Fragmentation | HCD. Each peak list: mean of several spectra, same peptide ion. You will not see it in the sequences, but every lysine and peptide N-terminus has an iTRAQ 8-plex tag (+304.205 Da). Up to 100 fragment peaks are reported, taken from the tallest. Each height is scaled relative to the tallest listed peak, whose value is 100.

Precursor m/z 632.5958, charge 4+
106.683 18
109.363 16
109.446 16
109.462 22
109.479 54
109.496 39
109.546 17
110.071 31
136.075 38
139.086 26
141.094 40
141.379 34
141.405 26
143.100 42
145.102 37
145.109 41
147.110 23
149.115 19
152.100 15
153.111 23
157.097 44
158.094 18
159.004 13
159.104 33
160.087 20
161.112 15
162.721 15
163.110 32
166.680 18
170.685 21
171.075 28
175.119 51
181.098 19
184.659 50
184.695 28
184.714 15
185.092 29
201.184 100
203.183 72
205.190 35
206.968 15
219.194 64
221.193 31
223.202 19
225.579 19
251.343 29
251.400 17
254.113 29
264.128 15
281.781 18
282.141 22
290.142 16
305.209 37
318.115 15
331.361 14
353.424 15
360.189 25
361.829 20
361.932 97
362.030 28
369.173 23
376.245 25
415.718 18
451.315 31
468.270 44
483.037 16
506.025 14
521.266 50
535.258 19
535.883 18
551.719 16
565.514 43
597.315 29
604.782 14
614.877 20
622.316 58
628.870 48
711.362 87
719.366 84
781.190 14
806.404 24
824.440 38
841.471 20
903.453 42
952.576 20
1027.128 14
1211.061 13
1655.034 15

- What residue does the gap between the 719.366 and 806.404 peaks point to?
  Here the gap is 87.038, a match for serine (S) with its residue mass of 87.032.

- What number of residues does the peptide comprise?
  It contains 18 residues.

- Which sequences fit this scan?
  - YENLKPPSSPSPTASSTR | 99%

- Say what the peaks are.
  imm(Y) at 136.075 | y1-NH3 at 158.094 | y1 at 175.119 | internal-PPS at 282.141 | whole tag at 305.209 | y7++ at 360.189 | internal-PPSS at 369.173 | b1 at 468.270 | y5 at 521.266 | b2 at 597.315 | y6 at 622.316 | b5++ at 628.870 | b3 at 711.362 | y7 at 719.366 | y8 at 806.404 | b4 at 824.440 | y9 at 903.453

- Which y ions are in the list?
  y1, y5, y6, y7, y8 and y9.

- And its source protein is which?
  Protein TIC 62, chloroplastic (TIC62, Q8H0U5), residues 451 to 468.

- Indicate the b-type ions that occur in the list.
  b1, b2, b3, b4 and b5.

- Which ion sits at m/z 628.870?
  m/z: 628.870 | Ion: b5++ | Description: the first 5 residues (YENLK), charge 2+